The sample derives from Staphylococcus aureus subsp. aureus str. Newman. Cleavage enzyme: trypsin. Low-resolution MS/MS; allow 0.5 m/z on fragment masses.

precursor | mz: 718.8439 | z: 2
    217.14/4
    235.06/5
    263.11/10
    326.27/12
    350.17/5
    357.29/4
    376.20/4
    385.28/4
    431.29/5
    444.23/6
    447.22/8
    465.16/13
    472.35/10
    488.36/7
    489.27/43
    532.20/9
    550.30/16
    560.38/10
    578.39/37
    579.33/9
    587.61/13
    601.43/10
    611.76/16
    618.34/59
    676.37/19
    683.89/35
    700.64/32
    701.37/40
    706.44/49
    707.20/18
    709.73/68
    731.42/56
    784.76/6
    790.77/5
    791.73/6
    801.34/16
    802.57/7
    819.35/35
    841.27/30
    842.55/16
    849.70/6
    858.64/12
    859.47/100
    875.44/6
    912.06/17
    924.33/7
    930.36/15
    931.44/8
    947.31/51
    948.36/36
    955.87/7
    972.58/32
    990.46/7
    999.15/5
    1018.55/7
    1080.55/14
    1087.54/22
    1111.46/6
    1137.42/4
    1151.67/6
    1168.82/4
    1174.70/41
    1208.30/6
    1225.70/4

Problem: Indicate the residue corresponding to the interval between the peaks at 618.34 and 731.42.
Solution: The step is 113.08; leucine or isoleucine (L/I) has residue mass 113.08 and matches it.

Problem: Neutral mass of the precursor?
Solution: 1435.673 Da [(m/z − 1.00728) × 2].

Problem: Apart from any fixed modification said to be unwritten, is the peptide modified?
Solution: Yes. On the peptide: a heavy SILAC label on K12.

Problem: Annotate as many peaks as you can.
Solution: 326.27 (y_3 +NGK(+8)) | 489.27 (y_4 +Y) | 618.34 (y_5 +E) | 731.42 (y_6 +L) | 859.47 (y_7 +Q) | 972.58 (y_8 +I) | 1087.54 (y_9 +D) | 1174.70 (y_10 +S) | 263.11 (b_2 +FD) | 350.17 (b_3 +S) | 465.16 (b_4 +D) | 578.39 (b_5 +I) | 706.44 (b_6 +Q) | 819.35 (b_7 +L) | 1111.46 (b_9 +EY) | 1225.70 (b_10 +N) | 472.35 (y_4-NH3) | 357.29 (y_6-H2O(2+)) | 842.55 (y_7-NH3) | 447.22 (b_4-H2O) | 560.38 (b_5-H2O) | 801.34 (b_7-H2O) | 235.06 (a_2) | 550.30 (a_5) | 709.73 (prec-H2O(2+)) | 579.33 (b_5 M+1)

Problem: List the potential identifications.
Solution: FDSDIQLEYNGK(+8)
Est. probability: 99%

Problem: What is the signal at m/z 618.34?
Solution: The signal at m/z 618.34 corresponds to y_5, namely the last 5 residues (EYNGK), charge 1+.

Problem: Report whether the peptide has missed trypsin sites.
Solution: There are none.

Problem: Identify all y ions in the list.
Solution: y3, y4, y5, y6, y7, y8, y9 and y10.

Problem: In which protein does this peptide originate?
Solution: Phosphocarrier protein HPr (ptsH, P0A0E3), residues 29 to 40 (not unique: other genes encoding it, 3).